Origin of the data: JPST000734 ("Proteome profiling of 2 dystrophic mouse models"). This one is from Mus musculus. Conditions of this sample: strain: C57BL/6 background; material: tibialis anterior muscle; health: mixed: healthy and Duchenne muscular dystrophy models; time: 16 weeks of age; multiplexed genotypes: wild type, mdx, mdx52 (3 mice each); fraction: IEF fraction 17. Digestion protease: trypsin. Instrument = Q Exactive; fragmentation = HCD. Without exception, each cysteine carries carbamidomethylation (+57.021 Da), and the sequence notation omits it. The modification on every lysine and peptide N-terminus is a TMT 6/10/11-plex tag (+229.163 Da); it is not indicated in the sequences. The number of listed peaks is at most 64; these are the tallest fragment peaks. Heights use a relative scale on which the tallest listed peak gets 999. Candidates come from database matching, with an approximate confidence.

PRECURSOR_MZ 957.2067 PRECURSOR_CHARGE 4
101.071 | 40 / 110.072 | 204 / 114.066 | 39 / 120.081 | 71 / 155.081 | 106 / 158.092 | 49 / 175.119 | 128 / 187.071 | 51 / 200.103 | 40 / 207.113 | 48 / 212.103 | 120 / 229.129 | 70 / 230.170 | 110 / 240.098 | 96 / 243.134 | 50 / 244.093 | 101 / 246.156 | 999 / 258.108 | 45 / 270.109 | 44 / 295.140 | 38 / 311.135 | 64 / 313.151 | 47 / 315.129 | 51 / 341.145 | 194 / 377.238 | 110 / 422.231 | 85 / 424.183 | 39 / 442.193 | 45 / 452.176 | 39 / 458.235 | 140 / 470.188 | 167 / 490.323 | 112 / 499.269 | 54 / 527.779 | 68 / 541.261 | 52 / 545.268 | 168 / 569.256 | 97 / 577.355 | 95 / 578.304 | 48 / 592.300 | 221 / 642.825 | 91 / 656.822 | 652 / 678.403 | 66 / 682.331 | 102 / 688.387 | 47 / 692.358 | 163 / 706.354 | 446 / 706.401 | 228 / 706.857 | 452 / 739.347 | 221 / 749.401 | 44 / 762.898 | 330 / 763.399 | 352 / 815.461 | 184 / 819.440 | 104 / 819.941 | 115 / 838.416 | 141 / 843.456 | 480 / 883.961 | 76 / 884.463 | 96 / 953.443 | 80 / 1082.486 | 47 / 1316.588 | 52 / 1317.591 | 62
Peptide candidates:
1. FLSEHPGGEEVLLEQAGADATESFEDVGHSPDAR | 99%
Theoretical neutral mass: 3824.7968 Da | Matched intensity: 91% | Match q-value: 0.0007 | From protein: Cytochrome b5 type B (Cyb5b, Q9CQX2) | Organism: Mus musculus | Precursor neutral mass: 3824.798 Da | Order not fixed by the main ion series: P6-G7, Q15-E22, S23-F24, P31-D32
What each peak is: 101.071 -> Imm-Q, 110.072 -> Imm-H, 120.081 -> Imm-F, 155.081 -> internal-PG, 158.092 -> y1-NH3, 175.119 -> y1, 187.071 -> internal-GE, 200.103 -> internal-QA, 212.103 -> internal-PGG, 229.129 -> y2-NH3, 230.170 -> whole tag, 240.098 -> internal-EQ-H2O, 243.134 -> internal-LE, 244.093 -> internal-GGE, 246.156 -> y2, 258.108 -> internal-EQ, 315.129 -> internal-AGAD, 341.145 -> internal-PGGE, 377.238 -> b1, 422.231 -> b5(2+), 458.235 -> y4, 470.188 -> internal-PGGEE, 490.323 -> b2, 499.269 -> b7(2+), 527.779 -> b8(2+), 545.268 -> y5, 569.256 -> internal-PGGEEV, 577.355 -> b3, 592.300 -> b9(2+), 656.822 -> b10(2+), 678.403 -> a4, 682.331 -> y6, 688.387 -> b4-H2O, 706.354 -> b11(2+), 706.401 -> b4, 706.857 -> b11(2+) 13C, 739.347 -> y7, 762.898 -> b12(2+), 763.399 -> b12(2+) 13C, 815.461 -> a5, 819.440 -> b13(2+), 819.941 -> b13(2+) 13C, 838.416 -> y8, 843.456 -> b5, 883.961 -> b14(2+), 884.463 -> b14(2+) 13C, 953.443 -> y9, 1082.486 -> y10, 1316.588 -> y12, 1317.591 -> y12 13C